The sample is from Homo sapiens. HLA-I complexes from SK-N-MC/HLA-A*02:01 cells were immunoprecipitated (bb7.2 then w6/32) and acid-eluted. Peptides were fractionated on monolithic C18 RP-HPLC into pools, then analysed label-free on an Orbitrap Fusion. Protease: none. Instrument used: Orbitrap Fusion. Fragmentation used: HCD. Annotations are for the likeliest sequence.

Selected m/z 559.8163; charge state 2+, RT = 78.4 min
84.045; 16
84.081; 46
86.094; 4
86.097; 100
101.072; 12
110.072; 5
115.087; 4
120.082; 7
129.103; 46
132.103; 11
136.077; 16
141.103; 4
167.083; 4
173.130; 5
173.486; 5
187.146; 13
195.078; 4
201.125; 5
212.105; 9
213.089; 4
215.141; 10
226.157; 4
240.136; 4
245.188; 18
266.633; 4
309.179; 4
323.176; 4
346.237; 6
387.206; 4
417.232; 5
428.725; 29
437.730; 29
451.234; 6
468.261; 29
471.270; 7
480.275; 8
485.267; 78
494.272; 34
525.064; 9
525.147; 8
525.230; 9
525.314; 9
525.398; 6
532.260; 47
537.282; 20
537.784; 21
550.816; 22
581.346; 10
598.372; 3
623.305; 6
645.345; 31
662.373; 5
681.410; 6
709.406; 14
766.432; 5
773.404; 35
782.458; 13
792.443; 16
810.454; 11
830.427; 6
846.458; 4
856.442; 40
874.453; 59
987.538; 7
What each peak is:
* 132.103 = y1 +L
* 245.188 = y2 +L
* 346.237 = y3 +T
* 417.232 = b3 +M[Oxidation]IR
* 532.260 = b4 +D
* 266.633 = b4 2+
* 645.345 = b5 +I
* 323.176 = b5 2+
* 773.404 = b6 +Q
* 387.206 = b6 2+
* 874.453 = b7 +T
* 437.730 = b7 2+
* 987.538 = b8 +L
* 494.272 = b8 2+
* 468.261 = b4-CH4SO
* 581.346 = b5-CH4SO
* 709.406 = b6-CH4SO
* 810.454 = b7-CH4SO
* 856.442 = b7-H2O
* 428.725 = b7-H2O 2+
* 485.267 = b8-H2O 2+
* 846.458 = a7
* 550.816 = precursor-H2O 2+
* 187.146 = internal-TL-CO
* 215.141 = internal-TL
* 84.045 = immonium Q-NH3
* 86.097 = immonium L/I
* 101.072 = immonium Q
Best hit: M[Oxidation]IRDIQTLL - firm, 99%
Elemental formula: C48H87N13O15S; Monoisotopic mass: 1117.6165 Da; Precursor mass error: +1.4 ppm; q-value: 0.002; Protein: Large proline-rich protein BAG6 (BAG6, P46379); Position in protein: 172-180; Organism: Homo sapiens; Order not shown by the fragments: M1-R3